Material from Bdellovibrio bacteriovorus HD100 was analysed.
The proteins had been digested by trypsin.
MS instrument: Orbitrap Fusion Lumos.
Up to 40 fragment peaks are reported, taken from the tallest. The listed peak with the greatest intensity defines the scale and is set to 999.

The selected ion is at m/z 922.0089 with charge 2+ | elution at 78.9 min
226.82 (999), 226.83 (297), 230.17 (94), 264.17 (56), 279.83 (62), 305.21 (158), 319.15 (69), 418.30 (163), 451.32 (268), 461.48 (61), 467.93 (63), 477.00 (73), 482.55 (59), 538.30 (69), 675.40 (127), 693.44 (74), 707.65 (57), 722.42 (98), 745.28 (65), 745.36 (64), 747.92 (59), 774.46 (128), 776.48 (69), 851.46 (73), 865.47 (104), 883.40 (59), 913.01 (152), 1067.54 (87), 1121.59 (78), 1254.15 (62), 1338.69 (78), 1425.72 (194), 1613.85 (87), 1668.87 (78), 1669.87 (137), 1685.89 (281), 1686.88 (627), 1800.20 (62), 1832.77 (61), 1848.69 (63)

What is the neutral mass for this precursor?
By the relation M = (m/z − 1.00728) × 2, M is 1842.003 Da.

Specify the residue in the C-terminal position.
That is arginine (R).

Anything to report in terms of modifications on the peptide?
Yes, list a TMTpro tag on the N-terminus.

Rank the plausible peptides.
[TMTpro]-LSGTISEEALYLSR
Assignment confidence: 99%

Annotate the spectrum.
538.30 -> y4 | 722.42 -> y6 | 851.46 -> y7 | 1067.54 -> y9 | 1338.69 -> y12 | 1425.72 -> y13 | 418.30 -> b1 | 776.48 -> b5 | 1121.59 -> b8 | 1668.87 -> b13 | 913.01 -> parent-H2O^2+ | 305.21 -> whole tag | 1669.87 -> b13 isotope